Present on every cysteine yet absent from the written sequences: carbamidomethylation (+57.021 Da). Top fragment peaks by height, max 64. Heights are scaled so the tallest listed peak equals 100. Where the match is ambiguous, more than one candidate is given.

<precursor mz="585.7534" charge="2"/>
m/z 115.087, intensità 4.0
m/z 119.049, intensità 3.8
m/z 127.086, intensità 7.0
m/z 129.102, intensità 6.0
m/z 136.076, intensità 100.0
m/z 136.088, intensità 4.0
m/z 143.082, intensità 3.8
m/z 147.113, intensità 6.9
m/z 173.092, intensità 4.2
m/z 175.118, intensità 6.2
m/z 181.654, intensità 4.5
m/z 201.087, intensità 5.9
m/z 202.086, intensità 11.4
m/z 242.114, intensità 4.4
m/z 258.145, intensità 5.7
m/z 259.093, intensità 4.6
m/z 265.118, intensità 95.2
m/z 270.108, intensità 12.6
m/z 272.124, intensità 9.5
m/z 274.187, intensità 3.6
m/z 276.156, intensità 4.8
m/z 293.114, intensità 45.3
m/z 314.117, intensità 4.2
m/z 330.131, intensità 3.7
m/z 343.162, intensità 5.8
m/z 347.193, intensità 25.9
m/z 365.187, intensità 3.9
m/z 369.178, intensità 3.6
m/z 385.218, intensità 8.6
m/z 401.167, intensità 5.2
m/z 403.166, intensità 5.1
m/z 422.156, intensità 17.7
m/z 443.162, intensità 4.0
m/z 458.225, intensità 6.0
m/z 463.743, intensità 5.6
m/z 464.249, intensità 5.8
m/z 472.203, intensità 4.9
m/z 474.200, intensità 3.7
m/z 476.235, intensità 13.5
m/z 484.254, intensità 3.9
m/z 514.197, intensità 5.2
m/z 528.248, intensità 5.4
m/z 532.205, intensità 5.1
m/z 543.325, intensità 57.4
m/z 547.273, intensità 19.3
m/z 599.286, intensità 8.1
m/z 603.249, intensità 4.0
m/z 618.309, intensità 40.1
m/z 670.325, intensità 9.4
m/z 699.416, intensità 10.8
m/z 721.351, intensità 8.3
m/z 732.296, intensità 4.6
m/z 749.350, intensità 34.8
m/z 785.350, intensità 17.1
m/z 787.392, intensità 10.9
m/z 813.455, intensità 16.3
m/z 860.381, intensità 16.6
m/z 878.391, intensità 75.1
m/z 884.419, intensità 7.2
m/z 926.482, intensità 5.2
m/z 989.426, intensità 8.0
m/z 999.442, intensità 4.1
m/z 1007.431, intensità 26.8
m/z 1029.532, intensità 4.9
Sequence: YEEMAAEAEK
Confidence: very high
PTMs: none | Molecular formula: C49H75N11O20S | Calculated monoisotopic mass: 1169.4911 Da | Precursor error: +1.0 ppm | Intensity explained: 67% | Backbone bonds with an ion: 9 of 9 | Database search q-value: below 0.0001 | Source protein: Energy-dependent translational throttle protein EttA (ettA, P9WQK3) | Residues: 291-300 | Organism: Mycobacterium tuberculosis | Observed mass: 1169.492 Da
Matched peaks:
136.076: immonium Y
265.118: a2
878.391: y8
293.114: b2
618.309: y6
749.350: y7
1007.431: y9
347.193: y3
547.273: y5
422.156: b3
860.381: y8-18
476.235: y4
272.124: int. AAE
989.426: y9-18
147.113: y1
458.225: y4-18
129.102: y1-18
201.087: int. AE
343.162: int. AAEA
258.145: y2-18
401.167: int. AEAE
403.166: int. EMAA
276.156: y2
259.093: int. EE
173.092: int. AE-28
330.131: int. EAE
Probable second peptide in the scan: AASENGVPVTAR (2+, m/z 586.31): b2 143.082, y1 175.118, y5 543.325, y7 699.416, y8 813.455, y10 1029.532

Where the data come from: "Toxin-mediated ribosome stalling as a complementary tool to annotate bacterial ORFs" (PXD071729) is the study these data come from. The sample comes from Mycobacterium tuberculosis H37Rv. Protease for the digest: trypsin. Mass spectrometer: Orbitrap Eclipse.